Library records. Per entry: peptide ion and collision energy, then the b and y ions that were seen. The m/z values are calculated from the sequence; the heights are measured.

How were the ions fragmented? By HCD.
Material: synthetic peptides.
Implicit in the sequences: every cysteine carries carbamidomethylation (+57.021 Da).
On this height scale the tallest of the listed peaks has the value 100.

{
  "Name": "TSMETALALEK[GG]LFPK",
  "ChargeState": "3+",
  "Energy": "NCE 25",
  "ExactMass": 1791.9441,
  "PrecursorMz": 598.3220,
  "m_z": [147.113, 189.087, 244.166, 320.127, 373.732, 391.234, 438.253, 449.170, 494.795, 504.318, 530.313, 586.856, 621.255, 622.374, 645.324, 672.898, 734.339, 737.419, 746.456, 802.939, 805.376, 846.455, 875.499, 918.460, 988.583, 1047.503, 1059.620, 1172.704, 1243.741, 1344.789],
  "abundance": [4, 49, 53, 2, 3, 38, 3, 7, 17, 9, 9, 5, 8, 7, 6, 20, 8, 40, 21, 100, 12, 36, 33, 3, 27, 2, 26, 8, 3, 2],
  "ion": ["y1", "b2", "y2", "b3", "y5^2", "y3", "y6^2", "b4", "y7^2", "y4", "y8^2", "y9^2", "b6", "y10^2", "b11^2", "y11^2", "b7", "y12^2", "y5", "y13^2", "b8", "y14^2", "y6", "b9", "y7", "b10", "y8", "y9", "y10", "y11"]
}

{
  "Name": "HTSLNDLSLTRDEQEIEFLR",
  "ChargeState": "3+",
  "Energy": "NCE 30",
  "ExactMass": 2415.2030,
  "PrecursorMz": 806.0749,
  "m_z": [175.119, 239.114, 435.271, 668.300, 677.398, 818.420, 874.963, 932.476, 989.497, 991.477, 1046.039, 1063.542, 1089.556, 1140.079],
  "abundance": [9, 53, 9, 6, 3, 9, 35, 9, 15, 3, 15, 3, 100, 65],
  "ion": ["y1", "b2", "y3", "b6", "y5", "y13^2", "y14^2", "y15^2", "y16^2", "b17^2", "y17^2", "y8", "y18^2", "y19^2"]
}

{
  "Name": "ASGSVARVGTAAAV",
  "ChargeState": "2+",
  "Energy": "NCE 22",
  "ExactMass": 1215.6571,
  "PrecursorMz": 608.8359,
  "m_z": [118.086, 159.076, 189.123, 260.160, 303.130, 315.172, 331.198, 402.198, 432.245, 443.741, 473.235, 479.259, 489.267, 514.778, 529.801, 550.296, 573.317, 588.335, 629.337, 728.405, 744.436, 785.426, 815.473, 886.474, 914.542, 957.511, 1001.574, 1028.548, 1058.595, 1099.585],
  "abundance": [6, 4, 34, 11, 5, 2, 4, 7, 4, 3, 3, 29, 5, 100, 5, 93, 2, 5, 7, 9, 5, 5, 15, 6, 4, 13, 1, 25, 3, 7],
  "ion": ["y1", "b2", "y2", "y3", "b4", "b7^2", "y4", "b5", "y5", "b10^2", "b6", "b11^2", "y6", "b12^2", "y12^2", "b13^2", "y13^2", "y7", "b7", "b8", "y8", "b9", "y9", "b10", "y10", "b11", "y11", "b12", "y12", "b13"]
}

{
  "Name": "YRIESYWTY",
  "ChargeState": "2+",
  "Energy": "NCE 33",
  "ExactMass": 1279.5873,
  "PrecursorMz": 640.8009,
  "m_z": [182.081, 283.129, 320.172, 433.256, 499.740, 550.264, 562.298, 649.330, 812.394, 998.473, 1099.521],
  "abundance": [74, 69, 8, 2, 4, 5, 18, 25, 100, 78, 18],
  "ion": ["y1", "y2", "b2", "b3", "b7^2", "b8^2", "b4", "b5", "b6", "b7", "b8"]
}